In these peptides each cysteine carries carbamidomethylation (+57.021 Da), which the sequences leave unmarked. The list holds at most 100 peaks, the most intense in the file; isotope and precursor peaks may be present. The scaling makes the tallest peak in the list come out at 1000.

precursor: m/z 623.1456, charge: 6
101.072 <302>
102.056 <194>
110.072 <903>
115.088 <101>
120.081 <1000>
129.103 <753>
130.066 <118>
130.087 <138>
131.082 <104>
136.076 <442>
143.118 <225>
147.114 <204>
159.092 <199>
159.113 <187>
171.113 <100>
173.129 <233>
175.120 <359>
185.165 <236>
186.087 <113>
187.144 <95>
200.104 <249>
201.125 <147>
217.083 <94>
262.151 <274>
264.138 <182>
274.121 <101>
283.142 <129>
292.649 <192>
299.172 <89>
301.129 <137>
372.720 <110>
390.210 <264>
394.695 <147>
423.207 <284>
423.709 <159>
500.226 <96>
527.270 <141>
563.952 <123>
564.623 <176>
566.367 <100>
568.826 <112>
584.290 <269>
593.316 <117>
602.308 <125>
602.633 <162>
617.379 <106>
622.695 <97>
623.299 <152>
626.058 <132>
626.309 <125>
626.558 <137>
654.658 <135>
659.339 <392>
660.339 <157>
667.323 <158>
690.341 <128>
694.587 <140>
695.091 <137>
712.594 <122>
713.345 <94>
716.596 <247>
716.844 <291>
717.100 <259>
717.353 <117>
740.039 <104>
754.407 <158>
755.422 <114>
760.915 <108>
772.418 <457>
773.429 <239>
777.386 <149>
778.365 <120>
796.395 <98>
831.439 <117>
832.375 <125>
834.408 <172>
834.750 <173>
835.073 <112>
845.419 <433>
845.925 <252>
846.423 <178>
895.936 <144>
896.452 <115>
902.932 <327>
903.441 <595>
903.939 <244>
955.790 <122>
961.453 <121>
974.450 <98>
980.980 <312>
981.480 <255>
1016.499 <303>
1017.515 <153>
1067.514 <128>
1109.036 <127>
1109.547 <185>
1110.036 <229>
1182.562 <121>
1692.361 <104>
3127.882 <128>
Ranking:
* IKGDTGSLVAQYHFGQAGVDSLRPYVEGGFGHQSR: 98%
Precursor mass error: -2.6 ppm | Explained intensity: 59% | Bond coverage: 18 of 34 | Precursor neutral mass: 3732.830 Da | Order taken from the database: I1-S7, V9-Y12, G15-Q16, G18-V19, S21-R23, P24-V26, G29-F30
Annotated peaks:
imm. Q 101.072
imm. E 102.056
imm. H 110.072
imm. F 120.081
imm. Y 136.076
internal-VA-CO 143.118
internal-VA 171.113
internal-SL-CO 173.129
y1 175.120
internal-GQ 186.087
internal-AQ 200.104
internal-SL 201.125
internal-DT 217.083
y2 262.151
y4^2 264.138
y5^2 292.649
internal-VAQ 299.172
internal-YH 301.129
y3 390.210
y7^2 394.695
y8^2 423.207
y8^2 iso1 423.709
internal-AQYH 500.226
y4 527.270
y15^3 563.952
y5 584.290
y16^3 602.308
b7 659.339
b7 iso1 660.339
y12^2 667.323
y6-H2O 713.345
b8-H2O 754.407
b8 772.418
b8 iso1 773.429
y23^3 834.408
y15^2 845.419
y15^2 iso1 845.925
y15^2 iso2 846.423
y16^2 902.932
y16^2 iso1 903.441
y16^2 iso2 903.939
y9 974.450
y18^2 980.980
y18^2 iso1 981.480
y19^2 1016.499
y21^2 1109.036
y22^2 1182.562

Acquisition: Protease for the digest: trypsin. Acquisition details: instrument Q Exactive HF, fragmentation HCD.